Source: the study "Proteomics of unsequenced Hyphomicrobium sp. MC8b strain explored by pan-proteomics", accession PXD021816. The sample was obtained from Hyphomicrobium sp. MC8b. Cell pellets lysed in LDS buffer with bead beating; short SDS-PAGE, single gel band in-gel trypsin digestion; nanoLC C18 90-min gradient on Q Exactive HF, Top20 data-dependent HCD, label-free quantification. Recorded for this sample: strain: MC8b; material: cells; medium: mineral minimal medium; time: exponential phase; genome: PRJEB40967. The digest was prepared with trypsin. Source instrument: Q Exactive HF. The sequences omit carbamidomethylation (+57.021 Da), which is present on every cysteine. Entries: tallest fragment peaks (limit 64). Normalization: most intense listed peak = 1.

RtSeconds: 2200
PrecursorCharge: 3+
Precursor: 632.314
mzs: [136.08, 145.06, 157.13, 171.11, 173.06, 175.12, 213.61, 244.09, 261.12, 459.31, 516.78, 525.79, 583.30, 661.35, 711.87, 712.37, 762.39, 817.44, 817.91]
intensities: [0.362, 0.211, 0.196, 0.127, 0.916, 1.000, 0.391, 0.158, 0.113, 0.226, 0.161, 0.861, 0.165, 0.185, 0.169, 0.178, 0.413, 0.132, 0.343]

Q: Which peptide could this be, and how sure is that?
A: DGAQTTGVDFSLEDKRR
Match probability: 0.99

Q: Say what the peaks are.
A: 145.06: a2, 173.06: b2, 175.12: y1, 244.09: b3, 459.31: y3, 516.78: y8-H2O 2+, 525.79: y8 2+, 583.30: y9 2+, 661.35: y11 2+, 711.87: y12 2+, 712.37: y12 2+ iso1, 762.39: y13 2+, 817.91: y14-NH3 2+